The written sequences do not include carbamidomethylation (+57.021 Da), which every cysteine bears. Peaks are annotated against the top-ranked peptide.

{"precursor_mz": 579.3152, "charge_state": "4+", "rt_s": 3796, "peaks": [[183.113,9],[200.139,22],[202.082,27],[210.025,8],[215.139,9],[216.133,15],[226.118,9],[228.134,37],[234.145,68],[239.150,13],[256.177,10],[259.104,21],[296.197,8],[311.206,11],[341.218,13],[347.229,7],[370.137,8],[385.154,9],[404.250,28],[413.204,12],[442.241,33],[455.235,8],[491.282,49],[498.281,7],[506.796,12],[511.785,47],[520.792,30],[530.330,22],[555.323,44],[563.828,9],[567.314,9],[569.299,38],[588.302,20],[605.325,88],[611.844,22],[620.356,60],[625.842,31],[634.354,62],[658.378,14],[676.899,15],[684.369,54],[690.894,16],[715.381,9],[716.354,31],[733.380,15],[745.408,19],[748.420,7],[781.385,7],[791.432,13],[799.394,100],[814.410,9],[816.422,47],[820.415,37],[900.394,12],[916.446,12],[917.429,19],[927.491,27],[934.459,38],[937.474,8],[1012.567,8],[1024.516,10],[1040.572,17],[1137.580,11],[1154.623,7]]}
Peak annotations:
* 234.15 = y2
* 347.23 = y3
* 404.25 = y4
* 491.28 = y5
* 605.33 = y6
* 733.38 = y7
* 820.42 = y8
* 934.46 = y9
* 256.18 = b2
* 442.24 = b4
* 555.32 = b5
* 684.37 = b6
* 799.39 = b7
* 927.49 = b8
* 1040.57 = b9
* 520.79 = b9²⁺
* 1154.62 = b10
* 634.35 = b11²⁺
* 690.89 = b12²⁺
* 791.43 = b14²⁺
* 216.13 = y2-H2O
* 588.30 = y6-NH3
* 716.35 = y7-NH3
* 916.45 = y9-H2O
* 917.43 = y9-NH3
* 239.15 = b2-NH3
* 781.39 = b7-H2O
* 511.79 = b9-H2O²⁺
* 1137.58 = b10-NH3
* 569.30 = b10-NH3²⁺
* 625.84 = b11-NH3²⁺
* 200.14 = internal IN-CO
* 202.08 = internal NS
* 228.13 = internal IN
* 259.10 = internal NSG
* 341.22 = internal INL
Peptide: VRGELEDKINLLNSQNSGISK
Reliability: firm
Explained intensity: 74%; Cleavages seen: 17 of 20; From protein: Leucine-rich repeat-containing protein DDB_G0290503 isoform X1 (LOC106569441, A0ABM3CUI0); Order taken from the database: V1-R2, G3-E4, S20-K21

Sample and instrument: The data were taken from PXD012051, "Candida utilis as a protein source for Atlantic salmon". Taxon: Salmo salar. Experimental condition: material: blood plasma. The digestion used trypsin. Tandem mass spectra were obtained on Q Exactive.